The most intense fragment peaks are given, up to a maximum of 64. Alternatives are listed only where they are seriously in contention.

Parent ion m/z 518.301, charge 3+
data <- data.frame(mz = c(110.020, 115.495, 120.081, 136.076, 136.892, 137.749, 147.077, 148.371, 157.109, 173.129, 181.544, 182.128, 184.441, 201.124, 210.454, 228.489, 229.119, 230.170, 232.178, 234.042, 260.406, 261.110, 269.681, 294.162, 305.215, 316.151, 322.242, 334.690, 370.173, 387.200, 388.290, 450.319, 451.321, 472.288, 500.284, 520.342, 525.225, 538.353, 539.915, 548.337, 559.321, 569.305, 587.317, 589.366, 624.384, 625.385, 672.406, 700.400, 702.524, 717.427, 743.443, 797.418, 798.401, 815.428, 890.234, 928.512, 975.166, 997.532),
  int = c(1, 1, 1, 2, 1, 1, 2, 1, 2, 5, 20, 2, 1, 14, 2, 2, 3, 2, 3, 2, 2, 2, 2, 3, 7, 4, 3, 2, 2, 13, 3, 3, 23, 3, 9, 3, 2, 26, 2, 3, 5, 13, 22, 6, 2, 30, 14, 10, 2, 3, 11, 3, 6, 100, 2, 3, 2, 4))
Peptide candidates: {"RTEISIDISSK[TMTpro]": "99%"}
Cleavages seen: 8 of 10 | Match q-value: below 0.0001 | Protein match: Septin-9 (Septin9, Q80UG5) | Order not shown by the fragments: R1-E3
Assigned peaks: 815.428 (b7), 625.385 (y3), 538.353 (y2), 451.321 (y1), 587.317 (b5), 672.406 (a6), 201.124 (internal IS), 569.305 (b5-H2O), 387.200 (b3), 700.400 (b6), 500.284 (b4), 305.215 (tag ion), 798.401 (b7-NH3), 173.129 (internal IS-CO), 559.321 (a5), 316.151 (internal SID), 997.532 (b9-H2O), 229.119 (internal ID), 294.162 (b5²⁺), 928.512 (b8), 797.418 (b7-H2O), 472.288 (a4), 520.342 (y2-H2O), 370.173 (b3-NH3), 269.681 (y2²⁺)

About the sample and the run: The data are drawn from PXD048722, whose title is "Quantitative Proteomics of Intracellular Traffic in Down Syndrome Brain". The analysed material came from Mus musculus. Protein cleavage by trypsin. MS used: Orbitrap Fusion.